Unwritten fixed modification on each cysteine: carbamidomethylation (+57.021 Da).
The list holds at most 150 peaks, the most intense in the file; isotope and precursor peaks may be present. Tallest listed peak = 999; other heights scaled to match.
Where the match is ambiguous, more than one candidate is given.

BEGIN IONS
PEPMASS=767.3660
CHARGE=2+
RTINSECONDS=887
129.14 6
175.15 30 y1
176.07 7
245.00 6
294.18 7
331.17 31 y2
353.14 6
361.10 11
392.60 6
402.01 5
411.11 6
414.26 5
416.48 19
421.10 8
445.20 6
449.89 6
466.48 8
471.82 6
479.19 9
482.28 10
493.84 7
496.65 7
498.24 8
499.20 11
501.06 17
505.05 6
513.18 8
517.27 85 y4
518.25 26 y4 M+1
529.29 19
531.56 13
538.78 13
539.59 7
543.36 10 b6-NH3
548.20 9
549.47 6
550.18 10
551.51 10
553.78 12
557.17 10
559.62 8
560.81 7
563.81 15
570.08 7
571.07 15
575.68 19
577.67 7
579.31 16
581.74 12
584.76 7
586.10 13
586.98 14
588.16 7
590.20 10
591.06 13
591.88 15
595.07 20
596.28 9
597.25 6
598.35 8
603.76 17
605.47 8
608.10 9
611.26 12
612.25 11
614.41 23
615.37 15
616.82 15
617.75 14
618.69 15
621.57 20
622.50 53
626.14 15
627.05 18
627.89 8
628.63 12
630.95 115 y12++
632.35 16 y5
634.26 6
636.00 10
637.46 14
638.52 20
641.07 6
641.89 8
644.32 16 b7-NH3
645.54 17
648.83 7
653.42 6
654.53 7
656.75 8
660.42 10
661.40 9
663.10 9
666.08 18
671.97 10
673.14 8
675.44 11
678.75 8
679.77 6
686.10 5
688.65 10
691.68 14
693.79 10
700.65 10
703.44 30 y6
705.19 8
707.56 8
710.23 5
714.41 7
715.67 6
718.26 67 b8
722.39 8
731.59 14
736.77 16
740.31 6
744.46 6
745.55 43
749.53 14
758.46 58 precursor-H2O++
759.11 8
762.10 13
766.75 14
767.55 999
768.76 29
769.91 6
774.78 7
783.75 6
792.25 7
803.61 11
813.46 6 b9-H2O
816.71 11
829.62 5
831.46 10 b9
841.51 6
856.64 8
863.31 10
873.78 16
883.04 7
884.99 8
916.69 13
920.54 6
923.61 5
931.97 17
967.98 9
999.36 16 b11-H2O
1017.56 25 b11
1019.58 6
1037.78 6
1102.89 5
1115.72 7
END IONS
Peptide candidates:
1) TGDQGTTGLAN[+0.9840]GERR	0.95
PTMs: deamidation on N11
Formula: C59H100N22O26
Precursor mass error: -0.3 ppm
Intensity explained: 18%
Cleavages seen: 7 of 14
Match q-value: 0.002
Species: Methylorubrum extorquens
Measured neutral mass: 1532.717 Da
Stretches of unproven order: T1-D3, Q4-G8, G12-E13

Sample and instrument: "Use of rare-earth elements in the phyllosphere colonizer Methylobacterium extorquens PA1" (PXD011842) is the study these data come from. The sample material stems from Methylorubrum extorquens PA1. The digest was prepared with trypsin. Precursors were fragmented using HCD; instrument: Orbitrap Fusion. Fragments were measured at unit resolution, so match them within 0.5 m/z.